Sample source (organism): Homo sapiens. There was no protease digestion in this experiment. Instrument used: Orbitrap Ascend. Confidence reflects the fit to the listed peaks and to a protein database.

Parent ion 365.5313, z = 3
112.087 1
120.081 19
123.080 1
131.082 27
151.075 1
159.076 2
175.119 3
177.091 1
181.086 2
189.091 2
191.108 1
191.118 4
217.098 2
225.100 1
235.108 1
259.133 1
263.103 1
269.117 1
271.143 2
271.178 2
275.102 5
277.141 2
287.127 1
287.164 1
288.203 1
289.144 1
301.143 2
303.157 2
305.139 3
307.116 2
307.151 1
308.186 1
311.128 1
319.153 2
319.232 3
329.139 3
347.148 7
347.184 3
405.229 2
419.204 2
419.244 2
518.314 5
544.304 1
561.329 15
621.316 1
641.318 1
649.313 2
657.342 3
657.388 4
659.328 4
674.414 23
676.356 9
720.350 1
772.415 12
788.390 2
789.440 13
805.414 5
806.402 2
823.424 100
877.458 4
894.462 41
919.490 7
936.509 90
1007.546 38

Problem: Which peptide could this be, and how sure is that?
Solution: SAFDRVMRL
Estimated probability: 99%
Alternative assignments: none found

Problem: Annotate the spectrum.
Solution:
  112.087 Imm-R-17
  120.081 Imm-F
  131.082 a2
  159.076 b2
  235.108 FD-28 internal
  263.103 FD internal
  271.178 y2-17
  288.203 y2
  289.144 b5^2
  419.204 FDR internal
  419.244 y3
  518.314 y4
  657.388 y5-17
  674.414 y5
  772.415 y6-17
  789.440 y6
  919.490 y7-17
  936.509 y7
  1007.546 y8

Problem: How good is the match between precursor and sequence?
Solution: Error in ppm: +1.7 (calculated m/z 365.5307).

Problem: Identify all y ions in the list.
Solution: y2, y3, y4, y5, y6, y7 and y8.